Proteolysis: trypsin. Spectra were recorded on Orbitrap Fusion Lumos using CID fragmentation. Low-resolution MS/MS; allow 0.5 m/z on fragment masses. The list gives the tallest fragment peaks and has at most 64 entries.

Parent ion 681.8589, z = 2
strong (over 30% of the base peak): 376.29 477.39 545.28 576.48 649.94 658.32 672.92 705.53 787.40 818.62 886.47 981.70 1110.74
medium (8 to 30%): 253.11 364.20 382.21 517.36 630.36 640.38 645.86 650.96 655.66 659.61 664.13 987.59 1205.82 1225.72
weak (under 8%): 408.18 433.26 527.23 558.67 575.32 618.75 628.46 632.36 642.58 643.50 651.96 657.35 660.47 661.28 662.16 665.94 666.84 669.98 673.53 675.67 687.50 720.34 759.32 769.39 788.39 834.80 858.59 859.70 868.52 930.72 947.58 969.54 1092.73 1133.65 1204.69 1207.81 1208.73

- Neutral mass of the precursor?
  A neutral mass of 1361.703 Da follows from (m/z − 1.00728) × 2.

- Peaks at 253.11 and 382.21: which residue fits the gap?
  The interval measures 129.10 and matches glutamate (E), residue mass 129.04.

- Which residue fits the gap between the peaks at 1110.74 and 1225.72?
  They sit 114.98 apart, and that matches aspartate (D) (residue mass 115.03).

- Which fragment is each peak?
  - 376.29: y1 +K[TMT6plex]
- 477.39: y2 +T
- 576.48: y3 +V
- 705.53: y4 +E
- 818.62: y5 +L
- 981.70: y6 +Y
- 1110.74: y7 +E
- 1225.72: y8 +D
- 253.11: b2 +HD
- 382.21: b3 +E
- 545.28: b4 +Y
- 658.32: b5 +L
- 787.40: b6 +E
- 886.47: b7 +V
- 987.59: b8 +T
- 687.50: y4-H2O
- 1092.73: y7-H2O
- 364.20: b3-H2O
- 527.23: b4-H2O
- 640.38: b5-H2O
- 769.39: b6-H2O
- 868.52: b7-H2O
- 969.54: b8-H2O
- 517.36: a4
- 630.36: a5
- 672.92: p-H2O^2
- 788.39: b6 iso1

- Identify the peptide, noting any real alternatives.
  HDEYLEVTK[TMT6plex] [confident, 99%]

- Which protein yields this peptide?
  Microtubule-associated protein 1A (MAP1A, P78559), residues 2214 to 2222.

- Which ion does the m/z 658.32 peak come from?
  You are looking at b5 at m/z 658.32, which corresponds to the first 5 residues (HDEYL), charge 1+.

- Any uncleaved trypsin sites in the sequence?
  The peptide contains none.

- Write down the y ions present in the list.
  y1, y2, y3, y4, y5, y6, y7 and y8.